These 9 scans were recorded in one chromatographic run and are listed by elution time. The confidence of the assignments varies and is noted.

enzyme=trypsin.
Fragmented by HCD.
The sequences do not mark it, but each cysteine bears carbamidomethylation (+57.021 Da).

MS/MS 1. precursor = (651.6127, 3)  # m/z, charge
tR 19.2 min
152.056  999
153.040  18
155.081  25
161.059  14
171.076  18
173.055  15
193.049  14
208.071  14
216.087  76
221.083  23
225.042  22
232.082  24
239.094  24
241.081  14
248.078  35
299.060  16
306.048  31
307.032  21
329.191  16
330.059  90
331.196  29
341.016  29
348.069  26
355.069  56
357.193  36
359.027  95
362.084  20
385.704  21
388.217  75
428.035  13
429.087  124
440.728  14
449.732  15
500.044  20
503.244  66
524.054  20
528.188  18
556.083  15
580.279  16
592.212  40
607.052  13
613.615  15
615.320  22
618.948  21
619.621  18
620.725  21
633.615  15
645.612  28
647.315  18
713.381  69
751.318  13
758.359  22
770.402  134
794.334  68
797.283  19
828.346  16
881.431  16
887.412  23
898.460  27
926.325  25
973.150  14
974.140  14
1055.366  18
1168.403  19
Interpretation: DGSNKS[Phospho]GAEEQGPIDGPSK [0.60] or DGS[Phospho]NKSGAEEQGPIDGPSK [0.35]
Positional isomers that this scan does not fully resolve.
Ion assignments, assuming the first: 173.055 (b2); 331.196 (y3); 357.193 (y7^2+); 385.704 (y8^2+); 388.217 (y4); 440.728 (y9-18^2+); 449.732 (y9^2+); 503.244 (y5); 528.188 (b10^2+); 592.212 (b11^2+); 618.948 (precursor-98^3+); 620.725 (b12^2+); 645.612 (precursor-18^3+); 713.381 (y7); 770.402 (y8); 797.283 (b8); 828.346 (b9-98); 881.431 (y9-17); 898.460 (y9); 926.325 (b9); 1055.366 (b10)

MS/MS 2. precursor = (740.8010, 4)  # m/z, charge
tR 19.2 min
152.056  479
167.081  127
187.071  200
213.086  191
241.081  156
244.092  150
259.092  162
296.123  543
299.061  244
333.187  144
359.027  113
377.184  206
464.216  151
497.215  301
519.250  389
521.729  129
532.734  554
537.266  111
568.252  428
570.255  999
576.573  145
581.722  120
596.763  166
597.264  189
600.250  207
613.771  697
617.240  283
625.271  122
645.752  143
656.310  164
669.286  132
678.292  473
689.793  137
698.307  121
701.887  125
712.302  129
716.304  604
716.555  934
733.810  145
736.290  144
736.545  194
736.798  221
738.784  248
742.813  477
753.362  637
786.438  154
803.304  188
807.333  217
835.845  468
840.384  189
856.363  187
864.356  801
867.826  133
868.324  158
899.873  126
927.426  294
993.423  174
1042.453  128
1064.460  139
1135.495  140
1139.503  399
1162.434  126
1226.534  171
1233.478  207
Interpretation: S[Phospho]PEGPREEEAAGGEEESPDSSPHGEASR [0.98]
Precursor mass error: +0.3 ppm | Order not fixed by the main ion series: S1-E3, G4-A10, G24-E25, A26-R28
Ion assignments: 167.081 (b2-98); 187.071 (int EG); 213.086 (int PD); 241.081 (int EE-18); 244.092 (int GGE); 259.092 (int EE); 296.123 (b3-98); 333.187 (y3); 377.184 (y7^2+); 464.216 (y9^2+); 497.215 (b9-98^2+); 519.250 (y5); 521.729 (y10^2+); 532.734 (b10-98^2+); 568.252 (b11-98^2+); 570.255 (y11^2+); 576.573 (y17^3+); 581.722 (b10^2+); 596.763 (b12-98^2+); 597.264 (b12-98^2+ iso1); 600.250 (y18^3+); 613.771 (y12^2+); 617.240 (b11^2+); 625.271 (b13-98^2+); 645.752 (b12^2+); 656.310 (y6); 669.286 (y13-18^2+); 678.292 (y13^2+); 689.793 (b14-98^2+); 716.304 (precursor-98^4+); 716.555 (precursor-98^4+ iso1); 733.810 (y14-18^2+); 736.290 (precursor-18^4+); 736.545 (precursor-17^4+); 736.798 (precursor-17^4+ iso1); 738.784 (b14^2+); 742.813 (y14^2+); 753.362 (y7); 803.304 (b15^2+); 807.333 (y15^2+); 835.845 (y16^2+); 856.363 (y25^3+); 864.356 (y17^2+); 867.826 (b16^2+); 868.324 (b16^2+ iso1); 899.873 (y18^2+); 927.426 (y9); 993.423 (b9-98); 1042.453 (y10); 1064.460 (b10-98); 1135.495 (b11-98); 1139.503 (y11); 1162.434 (b10); 1226.534 (y12); 1233.478 (b11)

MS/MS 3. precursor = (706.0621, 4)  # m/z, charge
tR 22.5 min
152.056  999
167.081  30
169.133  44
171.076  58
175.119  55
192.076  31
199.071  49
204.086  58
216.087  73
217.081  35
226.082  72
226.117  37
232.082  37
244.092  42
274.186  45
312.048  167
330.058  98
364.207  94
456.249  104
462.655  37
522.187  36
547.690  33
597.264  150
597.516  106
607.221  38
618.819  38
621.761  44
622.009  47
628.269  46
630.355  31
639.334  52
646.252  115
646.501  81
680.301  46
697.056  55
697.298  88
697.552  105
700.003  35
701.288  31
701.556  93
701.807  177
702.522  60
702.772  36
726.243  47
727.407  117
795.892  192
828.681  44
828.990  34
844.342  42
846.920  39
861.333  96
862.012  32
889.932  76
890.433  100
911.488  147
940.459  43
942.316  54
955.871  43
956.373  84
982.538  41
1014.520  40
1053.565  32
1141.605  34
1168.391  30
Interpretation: S[Phospho]RDESASETSTPSEHSAAPSPQVEVR [0.50] or SRDES[Phospho]ASETSTPSEHSAAPSPQVEVR [0.35] or other [0.15]
Positional isomers that this scan does not fully resolve.
Ion assignments, assuming the first: 175.119 (y1); 274.186 (y2); 364.207 (y6^2+); 456.249 (y8^2+); 462.655 (b8-18^2+); 522.187 (b9^2+); 607.221 (b11-18^2+); 628.269 (b6-98); 630.355 (y5); 639.334 (y12^2+); 701.556 (precursor-18^4+); 701.807 (precursor-17^4+); 726.243 (b6); 727.407 (y6); 795.892 (y15^2+); 844.342 (b8-98); 889.932 (y17^2+); 890.433 (y17^2+ iso1); 911.488 (y8); 940.459 (y18^2+); 942.316 (b8); 955.871 (b18^2+); 956.373 (b18^2+ iso1); 982.538 (y9); 1053.565 (y10)

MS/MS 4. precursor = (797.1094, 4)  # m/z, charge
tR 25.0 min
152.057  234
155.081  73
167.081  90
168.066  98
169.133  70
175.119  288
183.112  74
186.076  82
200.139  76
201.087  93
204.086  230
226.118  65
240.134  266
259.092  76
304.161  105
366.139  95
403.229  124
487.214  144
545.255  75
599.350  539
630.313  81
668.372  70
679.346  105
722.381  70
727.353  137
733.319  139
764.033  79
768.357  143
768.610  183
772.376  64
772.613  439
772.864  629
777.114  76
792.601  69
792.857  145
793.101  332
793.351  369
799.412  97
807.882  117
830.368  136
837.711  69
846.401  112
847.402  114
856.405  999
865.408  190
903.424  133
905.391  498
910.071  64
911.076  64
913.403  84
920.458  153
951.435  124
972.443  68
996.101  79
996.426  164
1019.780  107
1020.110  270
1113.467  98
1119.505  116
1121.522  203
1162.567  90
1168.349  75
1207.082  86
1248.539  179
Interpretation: KAEESMGIGSEEKPGTGRDEAEMS[Phospho]PVVER [0.99]
Precursor mass error: +1.0 ppm | Order not fixed by the main ion series: M6-G7, S10-E11, P14-S24, P25-V26
Ion assignments: 155.081 (int PG); 175.119 (y1); 183.112 (b2-17); 200.139 (b2); 201.087 (int AE); 259.092 (int EE); 304.161 (y2); 403.229 (y3); 487.214 (b10-17^2+); 545.255 (b5); 599.350 (y5); 668.372 (y6-98); 733.319 (b7); 772.613 (precursor-98^4+); 772.864 (precursor-98^4+ iso1); 792.601 (precursor-18^4+); 792.857 (precursor-17^4+); 793.101 (precursor-17^4+ iso1); 793.351 (precursor-17^4+ iso2); 799.412 (y7-98); 846.401 (b8); 847.402 (b8 iso1); 856.405 (y16-98^2+); 903.424 (b9); 905.391 (y16^2+); 910.071 (y25^3+); 920.458 (y17-98^2+); 972.443 (b10-18); 996.101 (y27^3+); 1019.780 (y28^3+); 1020.110 (y28^3+ iso1); 1119.505 (b11); 1121.522 (y21-98^2+); 1248.539 (b12)

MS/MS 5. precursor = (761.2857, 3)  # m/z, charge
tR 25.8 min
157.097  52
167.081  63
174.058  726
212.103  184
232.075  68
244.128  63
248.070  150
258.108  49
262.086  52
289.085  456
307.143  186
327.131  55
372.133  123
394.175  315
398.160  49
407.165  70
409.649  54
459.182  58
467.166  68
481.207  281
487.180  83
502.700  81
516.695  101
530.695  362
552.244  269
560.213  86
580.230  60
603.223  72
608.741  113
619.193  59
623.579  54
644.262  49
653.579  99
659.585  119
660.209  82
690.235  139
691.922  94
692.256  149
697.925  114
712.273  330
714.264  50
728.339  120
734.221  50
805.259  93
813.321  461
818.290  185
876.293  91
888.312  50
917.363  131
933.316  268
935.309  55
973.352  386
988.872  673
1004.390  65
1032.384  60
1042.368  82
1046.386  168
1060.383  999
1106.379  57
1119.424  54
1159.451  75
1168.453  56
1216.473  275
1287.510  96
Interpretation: DPNCSCAAGGSYACAGSCKCK as its M+1 isotope [0.45] or other [0.55]
Ion assignments: 307.143 (y2); 327.131 (b3); 734.221 (b6); 805.259 (b7); 876.293 (b8); 933.316 (b9)

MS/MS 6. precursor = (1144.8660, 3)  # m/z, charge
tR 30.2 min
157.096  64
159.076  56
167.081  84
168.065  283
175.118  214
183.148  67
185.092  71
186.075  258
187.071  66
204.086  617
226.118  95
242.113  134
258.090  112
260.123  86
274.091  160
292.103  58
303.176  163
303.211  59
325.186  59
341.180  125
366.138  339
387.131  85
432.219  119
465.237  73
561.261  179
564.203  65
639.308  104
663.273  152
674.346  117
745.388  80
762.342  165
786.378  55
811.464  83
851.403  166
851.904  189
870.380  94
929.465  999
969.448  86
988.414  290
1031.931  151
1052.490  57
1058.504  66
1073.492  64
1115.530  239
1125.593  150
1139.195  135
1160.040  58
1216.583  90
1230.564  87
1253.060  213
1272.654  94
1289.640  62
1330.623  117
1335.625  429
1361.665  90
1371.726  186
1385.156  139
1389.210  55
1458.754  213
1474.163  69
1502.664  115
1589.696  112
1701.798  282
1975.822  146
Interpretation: SSM[Oxidation]QNVVPIGEGDSVDVPQDSESQLQEQEKR as its M+1 isotope [0.90]
Order not fixed by the main ion series: S1-N5, P8-I9, G10-V17, P18-D20, S21-E29
Ion assignments: 175.118 (y1); 303.211 (y2); 564.203 (b5); 663.273 (b6); 762.342 (b7); 851.403 (y14^2+); 851.904 (y14^2+ iso1); 1230.564 (y22^2+); 1335.625 (y24^2+); 1361.665 (y11); 1385.156 (y25^2+); 1701.798 (y14)

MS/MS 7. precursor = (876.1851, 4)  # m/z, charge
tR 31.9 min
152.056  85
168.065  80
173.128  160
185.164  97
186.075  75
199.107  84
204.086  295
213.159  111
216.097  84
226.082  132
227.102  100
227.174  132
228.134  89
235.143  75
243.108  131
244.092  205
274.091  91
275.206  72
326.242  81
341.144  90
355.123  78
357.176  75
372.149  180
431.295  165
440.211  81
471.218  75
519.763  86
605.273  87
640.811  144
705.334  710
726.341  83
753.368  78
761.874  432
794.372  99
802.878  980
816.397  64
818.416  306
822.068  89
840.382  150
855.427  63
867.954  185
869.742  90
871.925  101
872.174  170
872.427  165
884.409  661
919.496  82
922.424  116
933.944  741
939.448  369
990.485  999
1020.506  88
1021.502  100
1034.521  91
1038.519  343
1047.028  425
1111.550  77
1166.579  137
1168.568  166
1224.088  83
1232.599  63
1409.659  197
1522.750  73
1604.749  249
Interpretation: SLGPNQENVVQNEIIVYPENTEDNMKN[Deamidated]GVKK [0.85] or SLGPNQENVVQNEIIVYPENTEDN[Deamidated]MKNGVKK [0.10]
Positional isomers that this scan does not fully resolve.
Precursor mass error: +0.6 ppm | Order not fixed by the main ion series: S1-E7, P18-E22, N24-N27, G28-V29
Ion assignments, assuming the first: 173.128 (a2); 185.164 (int IV-28); 199.107 (int PE-28); 213.159 (int IV); 216.097 (int NT); 226.082 (int EN-18); 227.102 (int PE); 227.174 (int II); 228.134 (int VQ); 243.108 (int NQ); 244.092 (int EN); 275.206 (y2); 326.242 (int IIV); 341.144 (int PEN); 357.176 (int NEI); 372.149 (int NQE); 431.295 (y4); 471.218 (int QENV); 726.341 (b7); 794.372 (y14-17^2+); 802.878 (y14^2+); 822.068 (y21^3+); 840.382 (b8); 871.925 (precursor-17^4+); 872.174 (precursor-17^4+ iso1); 872.427 (precursor-17^4+ iso2); 884.409 (y15^2+); 919.496 (y8); 922.424 (b9-17); 933.944 (y16^2+); 939.448 (b9); 990.485 (y17^2+); 1020.506 (b10-18); 1021.502 (b10-18 iso1); 1034.521 (y9); 1038.519 (b10); 1047.028 (y18^2+); 1111.550 (y19^2+); 1166.579 (b11); 1168.568 (y20^2+); 1224.088 (y21-17^2+); 1232.599 (y21^2+); 1409.659 (b13); 1522.750 (b14); 1604.749 (y14)

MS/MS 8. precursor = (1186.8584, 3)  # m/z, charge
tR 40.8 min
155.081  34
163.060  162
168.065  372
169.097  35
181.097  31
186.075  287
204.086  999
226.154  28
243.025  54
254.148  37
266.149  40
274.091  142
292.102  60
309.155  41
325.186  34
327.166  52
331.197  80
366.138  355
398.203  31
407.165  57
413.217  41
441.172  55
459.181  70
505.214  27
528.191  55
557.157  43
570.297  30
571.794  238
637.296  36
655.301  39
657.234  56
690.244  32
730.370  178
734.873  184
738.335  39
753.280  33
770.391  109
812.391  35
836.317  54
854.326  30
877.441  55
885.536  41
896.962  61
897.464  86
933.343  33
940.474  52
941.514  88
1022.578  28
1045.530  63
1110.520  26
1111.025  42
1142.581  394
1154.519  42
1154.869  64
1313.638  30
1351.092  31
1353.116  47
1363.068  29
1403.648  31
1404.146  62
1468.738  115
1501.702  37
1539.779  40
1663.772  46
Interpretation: S[Phospho]SSSQPVTPVS[Phospho]PVWS[Phospho]PGVAPTQPPAFPTSNPSK [0.45] or SS[Phospho]SSQPVTPVS[Phospho]PVWS[Phospho]PGVAPTQPPAFPTSNPSK [0.15] or SSSS[Phospho]QPVTPVS[Phospho]PVWS[Phospho]PGVAPTQPPAFPTSNPSK [0.15] or SSS[Phospho]SQPVTPVS[Phospho]PVWS[Phospho]PGVAPTQPPAFPTSNPSK [0.15] or other [0.10]
Positional isomers that this scan does not fully resolve.
Ion assignments, assuming the first: 254.148 (int PGV); 266.149 (int PPA); 309.155 (int PTQ-18); 325.186 (int QPV); 327.166 (int PTQ); 331.197 (y3); 398.203 (int APTQ); 413.217 (int PPAF); 459.181 (b5-98); 557.157 (b5); 571.794 (y11^2+); 655.301 (b7-98); 730.370 (y7); 734.873 (y14^2+); 753.280 (b7); 770.391 (y15^2+); 836.317 (b8-18); 854.326 (b8); 877.441 (y8); 896.962 (y18^2+); 897.464 (y18^2+ iso1); 1045.530 (y10); 1142.581 (y11); 1353.116 (y25^2+); 1403.648 (y26^2+); 1404.146 (y26^2+ iso1); 1468.738 (y14); 1501.702 (y28^2+); 1539.779 (y15)

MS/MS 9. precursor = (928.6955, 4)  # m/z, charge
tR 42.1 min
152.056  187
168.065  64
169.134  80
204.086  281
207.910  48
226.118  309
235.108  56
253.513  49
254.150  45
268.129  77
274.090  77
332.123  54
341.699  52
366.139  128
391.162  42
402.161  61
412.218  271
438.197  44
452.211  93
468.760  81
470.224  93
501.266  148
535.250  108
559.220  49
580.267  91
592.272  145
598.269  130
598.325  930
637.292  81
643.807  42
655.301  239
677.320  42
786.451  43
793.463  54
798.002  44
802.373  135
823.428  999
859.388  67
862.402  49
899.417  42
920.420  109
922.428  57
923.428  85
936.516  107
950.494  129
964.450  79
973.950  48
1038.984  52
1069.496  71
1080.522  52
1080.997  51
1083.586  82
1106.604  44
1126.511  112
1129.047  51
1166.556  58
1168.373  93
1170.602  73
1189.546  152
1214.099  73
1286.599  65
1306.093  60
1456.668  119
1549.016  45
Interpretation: TGDAGPVGPP[Oxidation]GPP[Oxidation]GPP[Oxidation]GP[Oxidation]PGPPSAGFDFSFLPQPPQEK [0.20] or TGDAGPVGPP[Oxidation]GP[Oxidation]PGPP[Oxidation]GPP[Oxidation]GPPSAGFDFSFLPQPPQEK [0.20] or other [0.60]
Positional isomers that this scan does not fully resolve.
Ion assignments, assuming the first: 226.118 (int PQ); 235.108 (int FS); 254.150 (int GPV); 268.129 (int GPP[Oxidation]); 391.162 (int AGFD); 402.161 (b5); 412.218 (y7^2+); 438.197 (int P[Oxidation]GPP[Oxidation]G); 452.211 (int PPQE); 468.760 (y8^2+); 501.266 (y4); 535.250 (int PP[Oxidation]GPP[Oxidation]G); 580.267 (b7-18); 598.325 (y5); 637.292 (b8-18); 655.301 (b8); 677.320 (int PQPPQE); 823.428 (y7); 922.428 (b11); 936.516 (y8); 1083.586 (y9); 1170.602 (y10); 1189.546 (b14); 1286.599 (b15); 1456.668 (b17)